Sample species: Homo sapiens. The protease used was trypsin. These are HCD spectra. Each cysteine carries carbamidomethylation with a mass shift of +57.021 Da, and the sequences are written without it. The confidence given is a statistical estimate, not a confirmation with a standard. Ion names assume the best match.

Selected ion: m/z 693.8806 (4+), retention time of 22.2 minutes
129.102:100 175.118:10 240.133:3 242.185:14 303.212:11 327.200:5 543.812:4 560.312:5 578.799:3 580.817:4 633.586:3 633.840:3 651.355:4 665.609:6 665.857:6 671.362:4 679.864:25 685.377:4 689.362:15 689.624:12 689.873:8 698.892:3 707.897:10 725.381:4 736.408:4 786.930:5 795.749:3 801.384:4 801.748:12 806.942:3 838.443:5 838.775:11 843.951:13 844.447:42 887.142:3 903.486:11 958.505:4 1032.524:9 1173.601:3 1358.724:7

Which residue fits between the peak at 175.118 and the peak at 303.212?
They sit 128.094 apart, and that matches lysine (K) (residue mass 128.095).

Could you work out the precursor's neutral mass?
Neutral mass = 4 × (m/z − 1.00728) = 2771.493 Da.

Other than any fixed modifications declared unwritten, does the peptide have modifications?
No, there is none to report.

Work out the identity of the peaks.
  175.12 y1
  303.21 y2
  560.31 y4
  689.36 y5
  903.49 y7
  1032.52 y8
  580.82 y9++
  1358.72 y11
  679.86 y11++
  736.41 y12++
  786.93 y13++
  843.95 y14++
  801.75 y20+++
  844.45 y21+++
  633.59 y21++++
  887.14 y22+++
  665.61 y22++++
  242.19 b2
  543.81 b9++
  651.36 b11++
  707.90 b12++
  806.94 b14++
  698.89 b12-H2O++
  689.62 p-NH3++++
  327.20 int PTK
  633.84 y21++++ 13C
  665.86 y22++++ 13C
  689.87 p-NH3++++ 13C

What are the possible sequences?
  LKKTETQEKNTLPTKETIEQEKR	99%